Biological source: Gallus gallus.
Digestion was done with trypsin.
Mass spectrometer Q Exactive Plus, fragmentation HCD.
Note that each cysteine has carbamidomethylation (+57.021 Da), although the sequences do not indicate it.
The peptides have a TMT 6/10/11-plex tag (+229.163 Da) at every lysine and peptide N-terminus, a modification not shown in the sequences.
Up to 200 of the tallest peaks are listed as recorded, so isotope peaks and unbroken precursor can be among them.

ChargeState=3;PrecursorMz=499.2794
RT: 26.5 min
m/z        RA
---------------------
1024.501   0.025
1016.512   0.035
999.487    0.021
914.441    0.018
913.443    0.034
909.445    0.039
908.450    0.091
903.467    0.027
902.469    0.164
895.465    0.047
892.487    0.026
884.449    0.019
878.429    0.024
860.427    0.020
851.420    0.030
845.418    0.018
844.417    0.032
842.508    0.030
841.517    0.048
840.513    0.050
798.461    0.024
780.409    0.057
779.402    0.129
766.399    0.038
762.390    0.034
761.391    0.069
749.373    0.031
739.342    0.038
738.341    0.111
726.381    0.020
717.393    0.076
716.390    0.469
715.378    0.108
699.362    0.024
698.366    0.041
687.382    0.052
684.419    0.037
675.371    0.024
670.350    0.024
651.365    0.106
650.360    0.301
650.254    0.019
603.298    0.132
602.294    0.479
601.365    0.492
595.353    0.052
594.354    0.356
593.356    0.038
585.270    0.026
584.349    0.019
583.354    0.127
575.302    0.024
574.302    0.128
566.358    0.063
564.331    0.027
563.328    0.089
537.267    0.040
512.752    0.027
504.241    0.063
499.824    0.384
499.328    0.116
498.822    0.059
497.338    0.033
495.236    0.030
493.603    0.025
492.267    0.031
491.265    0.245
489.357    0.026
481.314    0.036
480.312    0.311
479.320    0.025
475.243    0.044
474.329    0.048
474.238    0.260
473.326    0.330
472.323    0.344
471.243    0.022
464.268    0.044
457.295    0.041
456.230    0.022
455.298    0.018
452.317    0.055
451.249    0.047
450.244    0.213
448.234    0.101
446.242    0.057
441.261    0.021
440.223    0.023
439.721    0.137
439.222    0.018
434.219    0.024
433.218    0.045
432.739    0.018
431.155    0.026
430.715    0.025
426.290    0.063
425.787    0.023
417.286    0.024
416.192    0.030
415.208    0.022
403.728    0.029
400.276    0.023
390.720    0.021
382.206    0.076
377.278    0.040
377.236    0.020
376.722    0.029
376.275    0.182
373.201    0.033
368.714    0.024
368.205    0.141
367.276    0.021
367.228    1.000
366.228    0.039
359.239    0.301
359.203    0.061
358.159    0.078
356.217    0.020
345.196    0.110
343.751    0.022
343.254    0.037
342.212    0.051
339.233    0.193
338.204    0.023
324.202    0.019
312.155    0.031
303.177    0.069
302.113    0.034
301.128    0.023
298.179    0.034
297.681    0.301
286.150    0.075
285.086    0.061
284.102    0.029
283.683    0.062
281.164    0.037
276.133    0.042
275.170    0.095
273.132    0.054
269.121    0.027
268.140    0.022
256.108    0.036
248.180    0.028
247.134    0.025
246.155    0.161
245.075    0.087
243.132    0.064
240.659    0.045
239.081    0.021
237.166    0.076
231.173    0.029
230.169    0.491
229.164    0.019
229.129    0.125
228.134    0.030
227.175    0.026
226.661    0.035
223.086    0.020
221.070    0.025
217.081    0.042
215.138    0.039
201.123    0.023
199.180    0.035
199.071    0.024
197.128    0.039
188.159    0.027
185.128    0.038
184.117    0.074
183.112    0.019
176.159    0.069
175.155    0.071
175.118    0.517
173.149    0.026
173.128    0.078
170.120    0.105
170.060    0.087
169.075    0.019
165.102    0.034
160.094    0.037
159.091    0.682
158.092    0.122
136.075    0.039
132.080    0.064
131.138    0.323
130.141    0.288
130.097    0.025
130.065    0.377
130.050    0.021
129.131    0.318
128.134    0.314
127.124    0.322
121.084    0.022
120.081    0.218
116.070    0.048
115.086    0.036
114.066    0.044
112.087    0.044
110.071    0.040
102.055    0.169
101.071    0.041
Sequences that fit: {"HINWDELLAR": "confident"}
Modifications: only the fixed ones
Elemental formula: C65[13C]4H107N18[15N]O18
Mass error: +1.2 ppm
Explained intensity: 54%
Cleavages seen: 9 of 9
Fragment annotation:
367.228,b1
159.091,imm. W
175.118,y1
601.365,y5
230.169,whole tag
716.390,y6
594.354,b3
472.323,y4
131.138,reporter
127.124,reporter
129.131,reporter
128.134,reporter
480.312,b2
359.239,y3
297.681,b3^2
130.141,reporter
339.233,a1
102.055,imm. E
902.469,y7
246.155,y2
439.721,b5-17^2
583.354,y5-18
229.129,y2-17
158.092,y1-17
448.234,b5^2
245.075,int DE
358.159,int DEL
717.393,y6 iso1
382.206,b4-17^2
184.117,b1^2
243.132,int EL
566.358,a3
504.241,b6-17^2
452.317,a2
273.132,int NW-28
595.353,b3 iso1
342.212,y3-17
895.465,b5
240.659,b2^2
112.087,imm. R-17
217.081,int DE-28
110.071,imm. H
215.138,int EL-28
185.128,int LA
160.094,imm. W iso1
481.314,b2 iso1
1016.512,y8
199.180,int LL-28
298.179,b3^2 iso1
302.113,int WD
228.134,int IN
231.173,whole tag iso1
903.467,y7 iso1
512.752,b6^2
431.155,int WDE
227.175,int LL
1024.501,b6
493.603,parent-17^3
878.429,b5-17
440.223,b5-17^2 iso1
301.128,int NW
338.204,int ELL-18
471.243,int DELL
390.720,b4^2
999.487,y8-17
356.217,int ELL
455.298,y4-17